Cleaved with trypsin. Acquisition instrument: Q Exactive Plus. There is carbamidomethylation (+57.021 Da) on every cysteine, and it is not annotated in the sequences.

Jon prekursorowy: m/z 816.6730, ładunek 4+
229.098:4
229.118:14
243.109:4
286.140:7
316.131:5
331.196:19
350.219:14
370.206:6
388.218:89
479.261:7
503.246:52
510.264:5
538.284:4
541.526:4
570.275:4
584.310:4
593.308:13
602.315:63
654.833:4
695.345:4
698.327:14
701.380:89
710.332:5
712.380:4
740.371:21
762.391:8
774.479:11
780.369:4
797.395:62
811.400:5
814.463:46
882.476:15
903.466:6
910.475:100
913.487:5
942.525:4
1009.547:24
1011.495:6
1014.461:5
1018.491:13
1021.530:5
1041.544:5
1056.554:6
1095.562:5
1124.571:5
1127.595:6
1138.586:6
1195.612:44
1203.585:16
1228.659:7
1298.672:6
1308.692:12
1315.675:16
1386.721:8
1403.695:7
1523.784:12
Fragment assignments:
331.20: y(3) +PSK
388.22: y(4) +G
503.25: y(5) +D
602.32: y(6) +V
701.38: y(7) +V
814.46: y(8) +L
942.53: y(9) +Q
1056.55: y(10) +N
1127.60: y(11) +A
1228.66: y(12) +T
1315.68: y(13) +S
1386.72: y(14) +A
1523.78: y(15) +H
762.39: y(15)²⁺
350.22: b(3) +VIH
479.26: b(4) +E
593.31: b(5) +N
740.37: b(6) +F
797.40: b(7) +G
910.48: b(8) +I
1009.55: b(9) +V
1138.59: b(10) +E
1195.61: b(11) +G
1308.69: b(12) +L
370.21: y(4)-H2O
584.31: y(6)-H2O
1298.67: y(13)-NH3
780.37: b(7)-NH3
1095.56: b(21)-H2O²⁺
712.38: a(6)
882.48: a(8)
229.12: VE internal
243.11: NQ internal
286.14: VEG internal
Proposed sequence: VIHENFGIVEGLMTTVHASTANQLVVDGPSK
Confidence: secure, 99%
Molecular formula: C143H231N39O46S
Explained intensity: 85%
Bond coverage: 23 of 30
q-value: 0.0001
Taxon: Plasmodium berghei